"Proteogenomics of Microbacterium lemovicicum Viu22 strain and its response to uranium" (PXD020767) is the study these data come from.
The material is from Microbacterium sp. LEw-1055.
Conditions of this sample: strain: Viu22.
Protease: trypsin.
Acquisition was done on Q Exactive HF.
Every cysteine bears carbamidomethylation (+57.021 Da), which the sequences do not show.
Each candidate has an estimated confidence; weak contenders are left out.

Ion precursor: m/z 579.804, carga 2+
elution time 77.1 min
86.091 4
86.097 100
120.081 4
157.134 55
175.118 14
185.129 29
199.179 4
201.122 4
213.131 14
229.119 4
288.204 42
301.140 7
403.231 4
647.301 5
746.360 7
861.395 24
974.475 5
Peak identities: 175.118 is y1+, 288.204 is y2+, 403.231 is y3+, 647.301 is y5+, 746.360 is y6+, 861.395 is y7+, 974.475 is y8+, 185.129 is b2+, 157.134 is a2+, 201.122 is int. ID-CO, 229.119 is int. ID, 86.097 is immonium L/I
First choice: ALIDVEDDIR
Est. probability: 99%
Not ruled out: none found
Calculated mass: 1157.5928 Da
Matched intensity: 90%
Backbone bonds with an ion: 7 of 9
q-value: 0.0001